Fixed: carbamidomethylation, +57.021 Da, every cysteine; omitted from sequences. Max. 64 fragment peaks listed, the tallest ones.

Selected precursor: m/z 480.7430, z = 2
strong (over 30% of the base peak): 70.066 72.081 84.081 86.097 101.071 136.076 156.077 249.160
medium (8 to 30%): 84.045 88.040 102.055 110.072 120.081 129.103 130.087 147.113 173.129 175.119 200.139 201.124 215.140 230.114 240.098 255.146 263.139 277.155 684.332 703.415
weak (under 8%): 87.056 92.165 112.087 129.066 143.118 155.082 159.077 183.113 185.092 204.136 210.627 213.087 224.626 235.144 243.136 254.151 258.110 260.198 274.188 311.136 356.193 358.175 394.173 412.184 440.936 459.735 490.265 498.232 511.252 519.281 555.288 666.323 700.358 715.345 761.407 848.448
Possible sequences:
- YIEQATVH (75%)
- none of these (25%)
Assigned peaks: [(72.08, "V immonium"), (84.05, "E-H2O immonium"), (86.10, "L/I immonium"), (101.07, "Q immonium"), (102.06, "E immonium"), (110.07, "H immonium"), (136.08, "Y immonium"), (156.08, "y1+"), (173.13, "TV-CO internal"), (183.11, "TV-H2O internal"), (201.12, "TV internal"), (215.14, "IE-CO internal"), (230.11, "EQ-CO internal"), (240.10, "EQ-H2O internal"), (243.14, "IE internal"), (249.16, "a2+"), (255.15, "y2+"), (258.11, "EQ internal"), (277.16, "b2+"), (356.19, "y3+"), (555.29, "y5+"), (666.32, "y6-H2O+"), (684.33, "y6+")]

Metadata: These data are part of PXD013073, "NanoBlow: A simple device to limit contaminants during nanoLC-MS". Sample origin: Mus musculus. The sample: material: brain tryptic digest; dose: 100 ng peptide injected. Proteolysis: trypsin. Setup: Q Exactive, HCD.